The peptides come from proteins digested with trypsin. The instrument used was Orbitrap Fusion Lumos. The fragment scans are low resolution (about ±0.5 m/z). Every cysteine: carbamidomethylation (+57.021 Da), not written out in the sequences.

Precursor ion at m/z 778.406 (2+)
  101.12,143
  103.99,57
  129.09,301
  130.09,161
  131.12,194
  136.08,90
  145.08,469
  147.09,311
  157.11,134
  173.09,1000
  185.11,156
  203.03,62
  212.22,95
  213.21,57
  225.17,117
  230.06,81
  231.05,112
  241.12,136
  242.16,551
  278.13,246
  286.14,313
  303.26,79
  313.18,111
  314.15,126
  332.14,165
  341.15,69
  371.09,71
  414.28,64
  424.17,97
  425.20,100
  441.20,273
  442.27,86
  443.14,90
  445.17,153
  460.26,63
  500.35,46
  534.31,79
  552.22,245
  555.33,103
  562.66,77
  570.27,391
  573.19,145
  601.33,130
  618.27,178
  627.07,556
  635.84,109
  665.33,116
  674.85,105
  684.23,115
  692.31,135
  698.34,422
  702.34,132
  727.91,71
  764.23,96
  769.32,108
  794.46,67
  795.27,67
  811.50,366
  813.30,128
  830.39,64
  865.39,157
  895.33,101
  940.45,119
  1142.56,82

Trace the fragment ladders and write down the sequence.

Neutral mass 1554.797 Da (precursor m/z 778.406, 2+).

Starting from water plus a proton (19.018), the y series reads from the C-terminus:
y1 147.09: +128.07 = K/Q
y2 278.13: +131.04 = M
y3 441.20: +163.07 = Y
y4 570.27: +129.07 = E
y5 698.34: +128.07 = K/Q
y6 811.50: +113.16 = L/I
y7 940.45: +128.95 = E
y9 1142.56: +202.11 = a gap consistent with A + M, or D + S, or T + T
Beyond the last y ion, up to the whole peptide (MH+): 413.24 = residues left unassigned

b series, N-terminal residue first, counted from a proton (1.007):
b2 173.09: +172.08 = a gap consistent with A + T, or D + G
b3 286.14: +113.05 = L/I
b4 414.28: +128.14 = K/Q

So far the sequence reads <gap 172.08>L(K/Q)<gap 202.11>EL(K/Q)EYM(K/Q), with masses in place of the unread parts. L = Leu or Ile.

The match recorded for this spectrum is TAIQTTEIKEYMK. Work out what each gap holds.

- TA: calculated 172.085, observed 172.08
- TT: calculated 202.095, observed 202.11
The peptide's calculated mass is 1554.796 Da.

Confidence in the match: very high, 99%
Annotation:
103.99: M immonium
129.09: y1-H2O
136.08: Y immonium
145.08: a2
147.09: y1
173.09: b2
278.13: y2
286.14: b3
414.28: b4
424.17: y3-NH3
441.20: y3
442.27: y3 iso1
552.22: y4-H2O
570.27: y4
635.84: y10++
692.31: y11++
698.34: y5
727.91: y12++
769.32: prec-H2O++
794.46: y6-NH3
811.50: y6
830.39: a8
940.45: y7
1142.56: y9